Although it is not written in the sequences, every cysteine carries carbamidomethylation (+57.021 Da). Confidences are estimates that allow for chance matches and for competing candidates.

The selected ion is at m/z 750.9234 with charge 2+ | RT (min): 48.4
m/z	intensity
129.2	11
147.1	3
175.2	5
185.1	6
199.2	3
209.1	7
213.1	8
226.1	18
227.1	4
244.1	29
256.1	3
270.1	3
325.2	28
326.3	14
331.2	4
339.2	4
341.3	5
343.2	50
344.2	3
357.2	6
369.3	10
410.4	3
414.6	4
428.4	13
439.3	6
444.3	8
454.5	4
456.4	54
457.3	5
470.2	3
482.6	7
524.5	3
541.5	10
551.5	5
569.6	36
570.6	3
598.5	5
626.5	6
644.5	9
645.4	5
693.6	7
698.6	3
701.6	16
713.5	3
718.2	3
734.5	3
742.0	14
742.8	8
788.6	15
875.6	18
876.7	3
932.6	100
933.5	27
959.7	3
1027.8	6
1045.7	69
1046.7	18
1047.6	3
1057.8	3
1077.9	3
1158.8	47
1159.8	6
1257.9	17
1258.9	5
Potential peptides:
* DKVIIGSSGAELGVR	almost certain
Chemical formula: C64H113N19O22
Calculated mass: 1499.8308 Da
Precursor mass error: +1.0 ppm
Precursor neutral mass: 1499.832 Da
Fragment assignments: y1 +R = 175.2; y3 +GV = 331.2; y4 +L = 444.3; y6 +AE = 644.5; y7 +G = 701.6; y8 +S = 788.6; y9 +S = 875.6; y10 +G = 932.6; y11 +I = 1045.7; y12 +I = 1158.8; y13 +V = 1257.9; y14++ +K = 693.6; b2 +DK = 244.1; b3 +V = 343.2; b4 +I = 456.4; b5 +I = 569.6; b7 +GS = 713.5; b11 = 1057.8; y11-H2O = 1027.8; b2-H2O = 226.1; b3-H2O = 325.2; b4-NH3 = 439.3; b5-H2O = 551.5; a4 = 428.4; a5 = 541.5; a6 = 598.5; p-H2O++ = 742.0; b4 M+1 = 457.3; b5 M+1 = 570.6; y6 M+1 = 645.4; y9 M+1 = 876.7; y10 M+1 = 933.5; y11 M+1 = 1046.7; y12 M+1 = 1159.8; y13 M+1 = 1258.9

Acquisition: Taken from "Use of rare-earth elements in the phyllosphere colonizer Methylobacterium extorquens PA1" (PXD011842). Species of origin: Methylorubrum extorquens PA1. Sample conditions: strain: PA1; material: bacterial cells. Enzymatic digestion was performed using trypsin. Acquisition: HCD on Orbitrap Fusion. MS2 resolution: low (0.5 m/z tolerance).